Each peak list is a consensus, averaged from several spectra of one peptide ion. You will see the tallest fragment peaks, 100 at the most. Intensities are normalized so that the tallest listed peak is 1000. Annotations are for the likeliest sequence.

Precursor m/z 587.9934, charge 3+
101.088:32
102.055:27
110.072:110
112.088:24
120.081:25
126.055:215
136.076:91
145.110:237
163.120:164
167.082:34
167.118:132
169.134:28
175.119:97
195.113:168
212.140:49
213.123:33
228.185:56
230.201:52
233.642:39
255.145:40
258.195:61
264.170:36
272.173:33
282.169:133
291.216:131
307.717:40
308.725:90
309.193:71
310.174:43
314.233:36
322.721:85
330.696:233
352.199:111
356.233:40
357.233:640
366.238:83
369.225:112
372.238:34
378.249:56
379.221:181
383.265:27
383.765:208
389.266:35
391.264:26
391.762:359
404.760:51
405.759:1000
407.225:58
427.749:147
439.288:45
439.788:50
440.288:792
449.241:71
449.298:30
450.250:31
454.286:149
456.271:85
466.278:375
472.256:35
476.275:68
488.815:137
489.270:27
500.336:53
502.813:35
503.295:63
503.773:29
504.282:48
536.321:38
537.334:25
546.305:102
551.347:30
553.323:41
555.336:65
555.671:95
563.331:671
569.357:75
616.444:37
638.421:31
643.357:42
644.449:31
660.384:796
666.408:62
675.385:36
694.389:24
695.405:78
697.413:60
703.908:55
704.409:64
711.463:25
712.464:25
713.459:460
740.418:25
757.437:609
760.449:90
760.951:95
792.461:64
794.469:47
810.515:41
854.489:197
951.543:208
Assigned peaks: b6-H3PO4++ = 405.759, y6+ = 660.384, y5+ = 563.331, b5-H3PO4++ = 357.233, y7+ = 757.437, b5-H3PO4+ = 713.459, y4+ = 466.278, cleaved tag = 145.110, y6++ = 330.696, y9+ = 951.543, y8+ = 854.489, y7++ = 379.221, int(PP) = 195.113, b7-H3PO4++ = 454.286, y8++ = 427.749, y5++ = 282.169, int(PP-CO) = 167.118, y3+ = 369.225, y3-NH3+ = 352.199, y5-NH3+ = 546.305, y1+ = 175.119, precursor-H3PO4+++ M+1 = 555.671, b4++ = 322.721, y9++ = 476.275, precursor-H3PO4+++ = 555.336, y13-H3PO4++ M+1 = 704.409, b1+ = 258.195, y13-H3PO4++ = 703.908, a1+ = 230.201, y6-NH3+ = 643.357, b6-H3PO4+ = 810.515, y2-NH3+ = 255.145, y4++ = 233.642, b8-H3PO4++ = 502.813, b3+ = 372.238, y2+ = 272.173, y7-NH3+ = 740.418, Imm-R-NH3 = 112.088
Top candidate: [iTRAQ4plex]-IGGK[iTRAQ4plex]S[Phospho]PPPPPPPPR (prob. 0.99)
Mods: an iTRAQ 4-plex tag on the N-terminus, an iTRAQ 4-plex tag on K4 and phosphorylation on S5; Molecular formula: C73[13C]6H129N20[15N]2O21P; Bonds covered: 12 of 13; Protein: Sickle tail protein (Skt, A2AQ25); Residues: 1045-1058

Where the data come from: Biological source: Mus musculus. MS2 fragmentation method: HCD.